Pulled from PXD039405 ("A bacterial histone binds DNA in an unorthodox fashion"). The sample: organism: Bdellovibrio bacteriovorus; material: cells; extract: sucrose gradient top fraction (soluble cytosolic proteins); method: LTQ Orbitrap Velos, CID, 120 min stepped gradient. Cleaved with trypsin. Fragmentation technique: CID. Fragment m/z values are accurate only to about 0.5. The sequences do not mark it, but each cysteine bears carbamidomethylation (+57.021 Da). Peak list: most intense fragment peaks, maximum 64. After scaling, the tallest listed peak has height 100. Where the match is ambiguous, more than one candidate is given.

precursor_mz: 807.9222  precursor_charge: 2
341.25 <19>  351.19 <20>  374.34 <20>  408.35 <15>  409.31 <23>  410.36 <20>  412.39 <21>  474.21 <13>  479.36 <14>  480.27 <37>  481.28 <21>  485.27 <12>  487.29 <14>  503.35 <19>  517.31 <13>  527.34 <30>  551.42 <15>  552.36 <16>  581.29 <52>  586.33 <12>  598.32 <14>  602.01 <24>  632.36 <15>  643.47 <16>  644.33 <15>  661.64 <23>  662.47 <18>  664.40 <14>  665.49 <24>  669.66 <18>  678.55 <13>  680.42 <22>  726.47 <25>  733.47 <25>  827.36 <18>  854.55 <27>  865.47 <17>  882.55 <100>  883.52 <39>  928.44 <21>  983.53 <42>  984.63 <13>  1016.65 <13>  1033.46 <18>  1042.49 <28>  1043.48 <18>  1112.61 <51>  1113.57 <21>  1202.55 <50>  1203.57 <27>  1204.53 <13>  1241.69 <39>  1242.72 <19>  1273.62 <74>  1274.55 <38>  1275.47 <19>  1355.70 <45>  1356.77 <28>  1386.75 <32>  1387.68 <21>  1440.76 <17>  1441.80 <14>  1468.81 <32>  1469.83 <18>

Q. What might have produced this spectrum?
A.
#1 RQIEANGITEENIK, confident

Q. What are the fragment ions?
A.
374.34,y3
503.35,y4
527.34,b4
581.29,b5-NH3
598.32,b5
632.36,y5
678.55,b12 2+
733.47,y6
854.55,a8
865.47,b8-NH3
882.55,b8
883.52,b8 13C
983.53,b9
984.63,b9 13C
1112.61,b10
1113.57,b10 13C
1241.69,b11
1242.72,b11 13C
1355.70,b12
1356.77,b12 13C
1440.76,y13-H2O or a13
1468.81,b13
1469.83,b13 13C

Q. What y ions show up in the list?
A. y3, y4, y5 and y6.

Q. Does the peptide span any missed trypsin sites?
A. Yes, 1; the enzyme did not cut after R1.

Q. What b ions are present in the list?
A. b4, b5, b8, b9, b10, b11, b12 and b13.

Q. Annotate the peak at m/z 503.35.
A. The ion y4 accounts for m/z 503.35: the last 4 residues (ENIK), charge 1+.